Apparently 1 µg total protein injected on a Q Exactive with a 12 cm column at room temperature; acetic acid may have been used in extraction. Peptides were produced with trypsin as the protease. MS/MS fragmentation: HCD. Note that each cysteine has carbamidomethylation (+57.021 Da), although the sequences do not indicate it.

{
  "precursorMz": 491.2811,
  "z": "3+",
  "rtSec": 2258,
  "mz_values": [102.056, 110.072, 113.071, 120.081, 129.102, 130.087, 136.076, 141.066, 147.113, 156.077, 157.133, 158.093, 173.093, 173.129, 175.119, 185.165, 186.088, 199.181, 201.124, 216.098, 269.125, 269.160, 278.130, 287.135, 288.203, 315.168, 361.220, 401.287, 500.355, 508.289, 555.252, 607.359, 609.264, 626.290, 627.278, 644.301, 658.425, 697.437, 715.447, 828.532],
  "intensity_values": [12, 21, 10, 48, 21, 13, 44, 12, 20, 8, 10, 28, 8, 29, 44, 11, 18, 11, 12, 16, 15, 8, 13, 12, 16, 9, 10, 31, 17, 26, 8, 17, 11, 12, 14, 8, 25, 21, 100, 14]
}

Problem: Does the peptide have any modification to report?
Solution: The answer is no.

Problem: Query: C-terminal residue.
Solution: It is arginine (R).

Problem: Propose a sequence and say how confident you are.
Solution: NATNATAIGGTVIIR
Chance of being right: 0.99

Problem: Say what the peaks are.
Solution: y7 715.45, y1 175.12, y3 401.29, internal TV-CO 173.13, a2 158.09, y6 658.43, y7-H2O 697.44, b2 186.09, y4 500.36, y2 288.20, internal TN 216.10, b3-H2O 269.13, y8 828.53, b7-NH3 627.28, b7-H2O 626.29, b3 287.14, internal TV 201.12, internal GGTV 315.17, b6-H2O 555.25, b7 644.30, internal AT 173.09

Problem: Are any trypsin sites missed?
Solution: No site was missed.

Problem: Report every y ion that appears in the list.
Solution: y1, y2, y3, y4, y6, y7 and y8.

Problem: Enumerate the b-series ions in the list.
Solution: b2, b3 and b7.